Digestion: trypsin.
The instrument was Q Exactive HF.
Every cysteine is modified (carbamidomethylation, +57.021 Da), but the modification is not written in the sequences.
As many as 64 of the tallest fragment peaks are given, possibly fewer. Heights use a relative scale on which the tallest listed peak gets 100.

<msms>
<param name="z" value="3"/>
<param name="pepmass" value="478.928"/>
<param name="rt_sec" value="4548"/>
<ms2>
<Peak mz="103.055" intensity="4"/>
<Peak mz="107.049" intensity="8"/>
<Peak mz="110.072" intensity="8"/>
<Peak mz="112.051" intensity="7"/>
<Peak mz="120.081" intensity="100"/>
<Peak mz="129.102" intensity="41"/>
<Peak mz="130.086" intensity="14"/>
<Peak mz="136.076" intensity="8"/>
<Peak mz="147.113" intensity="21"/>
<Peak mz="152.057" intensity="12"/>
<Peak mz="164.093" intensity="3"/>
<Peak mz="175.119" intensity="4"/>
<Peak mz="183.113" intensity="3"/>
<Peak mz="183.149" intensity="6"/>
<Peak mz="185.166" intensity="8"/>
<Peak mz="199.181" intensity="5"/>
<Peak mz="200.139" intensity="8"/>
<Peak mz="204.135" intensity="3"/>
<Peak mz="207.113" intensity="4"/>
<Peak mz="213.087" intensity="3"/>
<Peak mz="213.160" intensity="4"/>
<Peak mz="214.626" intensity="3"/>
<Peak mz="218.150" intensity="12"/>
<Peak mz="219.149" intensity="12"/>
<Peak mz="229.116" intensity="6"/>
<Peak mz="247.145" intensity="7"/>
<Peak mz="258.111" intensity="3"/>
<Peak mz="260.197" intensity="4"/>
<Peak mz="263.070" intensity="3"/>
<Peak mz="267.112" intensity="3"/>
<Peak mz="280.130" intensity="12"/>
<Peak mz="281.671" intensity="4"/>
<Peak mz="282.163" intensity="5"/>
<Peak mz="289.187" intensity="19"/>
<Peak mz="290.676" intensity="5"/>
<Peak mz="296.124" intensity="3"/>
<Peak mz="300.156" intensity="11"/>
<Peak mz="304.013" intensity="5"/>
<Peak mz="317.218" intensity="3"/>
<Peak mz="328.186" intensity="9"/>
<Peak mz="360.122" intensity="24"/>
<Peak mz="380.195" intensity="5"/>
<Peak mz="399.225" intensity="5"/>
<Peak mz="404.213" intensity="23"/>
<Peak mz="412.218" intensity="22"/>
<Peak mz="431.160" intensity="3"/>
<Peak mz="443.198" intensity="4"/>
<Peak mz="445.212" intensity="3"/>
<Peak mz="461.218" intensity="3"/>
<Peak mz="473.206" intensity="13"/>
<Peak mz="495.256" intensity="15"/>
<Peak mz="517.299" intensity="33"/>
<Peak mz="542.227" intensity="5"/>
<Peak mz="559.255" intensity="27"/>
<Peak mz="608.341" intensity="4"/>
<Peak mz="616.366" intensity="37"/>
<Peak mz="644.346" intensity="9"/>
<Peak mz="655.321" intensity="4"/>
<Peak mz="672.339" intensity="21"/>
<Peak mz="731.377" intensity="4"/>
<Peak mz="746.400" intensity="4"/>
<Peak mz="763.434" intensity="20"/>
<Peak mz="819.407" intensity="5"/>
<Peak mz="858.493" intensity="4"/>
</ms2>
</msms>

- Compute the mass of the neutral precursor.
  1433.762 Da, found by subtracting 1.00728 from the m/z and multiplying the difference by 3.

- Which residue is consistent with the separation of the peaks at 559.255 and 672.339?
  The gap equals 113.084 and corresponds to leucine or isoleucine (L/I), which has a residue mass of 113.084.

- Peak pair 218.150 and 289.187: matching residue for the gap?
  Gap 71.037: alanine (A), residue mass 71.037.

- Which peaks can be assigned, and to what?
  120.081  imm F
129.102  y1-H2O+
130.086  y1-NH3+
147.113  y1+
183.113  b2-NH3+
185.166  int(VI-CO)
200.139  b2+
213.087  int(PD)
213.160  int(VI)
218.150  y2+
219.149  int(FV-CO)
229.116  int(ID)
247.145  int(FV)
258.111  int(DAA)
263.070  int(DM[Oxidation])
280.130  b5++
289.187  y3+
300.156  int(IDA)
328.186  int(VID)
360.122  int(PDM[Oxidation])
399.225  int(VIDA)
404.213  y4+
412.218  b4+
431.160  int(APDM[Oxidation])
473.206  int(PDM[Oxidation]I)
495.256  b5-CH4SO+
517.299  y5+
542.227  b5-NH3+
559.255  b5+
608.341  b6-CH4SO+
616.366  y6+
644.346  a6+
672.339  b6+
763.434  y7+
819.407  b7+

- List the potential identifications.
  KAPDM[Oxidation]IFVIDAAK
Match confidence: very strong, 99%
Also possible: none

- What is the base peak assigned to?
  You are looking at imm F at m/z 120.081, which corresponds to the immonium ion of phenylalanine.